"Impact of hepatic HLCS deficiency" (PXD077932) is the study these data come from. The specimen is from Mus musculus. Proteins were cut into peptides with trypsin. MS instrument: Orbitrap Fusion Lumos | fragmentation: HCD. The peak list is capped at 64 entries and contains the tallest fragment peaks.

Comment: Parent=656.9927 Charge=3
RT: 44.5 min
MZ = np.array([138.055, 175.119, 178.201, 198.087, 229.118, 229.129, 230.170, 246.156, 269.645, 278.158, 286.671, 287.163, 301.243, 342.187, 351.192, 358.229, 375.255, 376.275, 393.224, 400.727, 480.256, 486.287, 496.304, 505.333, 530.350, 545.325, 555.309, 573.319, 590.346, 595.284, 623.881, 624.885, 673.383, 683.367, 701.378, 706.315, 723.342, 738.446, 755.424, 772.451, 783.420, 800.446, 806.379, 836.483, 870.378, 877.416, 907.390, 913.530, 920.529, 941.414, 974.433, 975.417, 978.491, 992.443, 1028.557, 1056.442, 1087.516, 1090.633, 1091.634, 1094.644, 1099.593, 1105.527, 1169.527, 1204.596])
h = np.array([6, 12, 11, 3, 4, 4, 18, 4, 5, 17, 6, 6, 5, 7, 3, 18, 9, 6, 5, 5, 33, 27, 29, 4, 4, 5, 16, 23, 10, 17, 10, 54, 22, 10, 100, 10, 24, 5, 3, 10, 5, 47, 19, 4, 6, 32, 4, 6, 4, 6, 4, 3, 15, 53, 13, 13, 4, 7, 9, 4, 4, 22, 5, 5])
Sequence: (tmt)-QQSQVLDAM(ox)QDSFAR (0.99)
Formula: C79[13C]4H134N23[15N]O29S; Monoisotopic mass: 1967.9574 Da; Precursor mass error: -0.6 ppm; Cleavages seen: 14 of 14; Source protein: Clusterin (Clu, Q06890); Residues: 167-181; Residues the ladder does not order: none
Fragment annotation:
175.119 → y1
246.156 → y2
393.224 → y3
480.256 → y4
595.284 → y5
723.342 → y6
870.378 → y7
941.414 → y8
1056.442 → y9
1169.527 → y10
806.379 → y14++
358.229 → b1
486.287 → b2
573.319 → b3
701.378 → b4
800.446 → b5
913.530 → b6
1028.557 → b7
1099.593 → b8
229.129 → y2-NH3
706.315 → y6-NH3
877.416 → y8-CH4SO
992.443 → y9-CH4SO
1105.527 → y10-CH4SO
1204.596 → y11-CH4SO
555.309 → b3-H2O
683.367 → b4-H2O
783.420 → b5-NH3
545.325 → a3
673.383 → a4
772.451 → a5
229.118 → internal LD
230.170 → cleaved tag